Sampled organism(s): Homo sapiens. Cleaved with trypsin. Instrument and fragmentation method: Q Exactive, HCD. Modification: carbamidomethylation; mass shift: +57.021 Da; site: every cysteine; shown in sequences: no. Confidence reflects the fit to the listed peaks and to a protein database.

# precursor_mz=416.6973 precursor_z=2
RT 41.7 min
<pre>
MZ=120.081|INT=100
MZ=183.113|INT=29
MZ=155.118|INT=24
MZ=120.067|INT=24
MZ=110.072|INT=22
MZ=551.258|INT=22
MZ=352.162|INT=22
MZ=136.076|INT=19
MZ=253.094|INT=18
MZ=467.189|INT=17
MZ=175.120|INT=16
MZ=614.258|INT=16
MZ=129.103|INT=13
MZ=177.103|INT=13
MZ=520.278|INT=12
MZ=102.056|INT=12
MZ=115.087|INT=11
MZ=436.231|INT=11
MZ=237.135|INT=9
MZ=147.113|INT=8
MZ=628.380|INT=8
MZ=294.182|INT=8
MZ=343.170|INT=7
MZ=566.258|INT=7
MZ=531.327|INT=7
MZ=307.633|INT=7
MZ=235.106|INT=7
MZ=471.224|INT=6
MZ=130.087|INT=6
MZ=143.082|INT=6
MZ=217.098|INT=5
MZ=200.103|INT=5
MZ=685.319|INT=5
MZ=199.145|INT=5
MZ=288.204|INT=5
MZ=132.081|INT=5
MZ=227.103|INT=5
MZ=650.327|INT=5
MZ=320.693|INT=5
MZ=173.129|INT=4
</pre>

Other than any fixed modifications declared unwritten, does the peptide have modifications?
Modifications to report: none.

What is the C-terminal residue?
T = threonine.

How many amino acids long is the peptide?
7 residues.

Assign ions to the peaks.
- y1, 120.07
- y4, 471.22
- y6, 685.32
- b5, 614.26
- b5(2+), 307.63
- y1-H2O, 102.06
- a2, 235.11
- int. DVH, 352.16
- int. DVHD, 467.19
- immonium H, 110.07
- immonium F, 120.08

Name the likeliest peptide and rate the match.
FDVHDVT (very likely)

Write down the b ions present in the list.
b5.

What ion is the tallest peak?
For m/z 120.081, the assignment is immonium F: the immonium ion of phenylalanine.